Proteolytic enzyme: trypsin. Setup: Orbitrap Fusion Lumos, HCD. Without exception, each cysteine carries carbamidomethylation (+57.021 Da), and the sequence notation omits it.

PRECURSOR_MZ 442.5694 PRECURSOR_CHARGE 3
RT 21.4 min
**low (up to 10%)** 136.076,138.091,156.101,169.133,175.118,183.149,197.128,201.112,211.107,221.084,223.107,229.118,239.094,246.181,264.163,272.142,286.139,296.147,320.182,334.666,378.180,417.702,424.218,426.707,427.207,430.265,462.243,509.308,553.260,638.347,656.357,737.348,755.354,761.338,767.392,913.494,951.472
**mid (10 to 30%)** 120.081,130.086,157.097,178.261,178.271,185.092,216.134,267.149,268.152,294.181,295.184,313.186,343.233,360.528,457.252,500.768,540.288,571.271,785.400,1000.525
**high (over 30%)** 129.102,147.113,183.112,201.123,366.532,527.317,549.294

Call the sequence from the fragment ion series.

The neutral mass is 1324.686 Da for the 3+ precursor at m/z 442.5694.

Stepping through the y ions from the C-terminus, beginning from water plus a proton (19.018):
y1 147.113: +128.095 = K
y2 246.181: +99.068 = V
y3 343.233: +97.052 = P
y4 430.265: +87.032 = S
y5 527.317: +97.052 = P
y6 656.357: +129.040 = E
y7 785.400: +129.043 = E
y8 913.494: +128.094 = K
y9 1000.525: +87.031 = S
Step from the last y ion to MH+: 325.17 = a gap, left open

Putting the steps together: {325.17}SKEEPSPVK. This is not a full sequence.

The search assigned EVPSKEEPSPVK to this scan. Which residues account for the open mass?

325.17 Da is EVP, whose residues add up to 325.164.
Peptide mass: 1324.687 Da (calculated).

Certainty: very high
Peak identities: {"a(2)": 201.123, "y(10)++": 549.294, "y(1)": 147.113, "y(1)-H2O": 129.102, "y(10)+++": 366.532, "y(5)": 527.317, "y(1)-NH3": 130.086, "y(3)": 343.233, "y(7)": 785.400, "y(9)": 1000.525, "y(9)++": 500.768, "PSKEE internal": 571.271, "PS internal": 185.092, "y(8)++": 457.252, "y(10)-H2O++": 540.288, "PS-CO internal": 157.097, "PSK internal": 313.186, "SK internal": 216.134, "y(8)": 913.494, "y(5)++": 264.163, "VP-CO internal": 169.133, "b(2)-H2O": 211.107, "y(4)": 430.265, "y(6)-H2O": 638.347, "b(2)": 229.118, "y(6)": 656.357, "y(5)-H2O": 509.308, "y(7)-H2O": 767.392, "VP internal": 197.128, "y(2)": 246.181}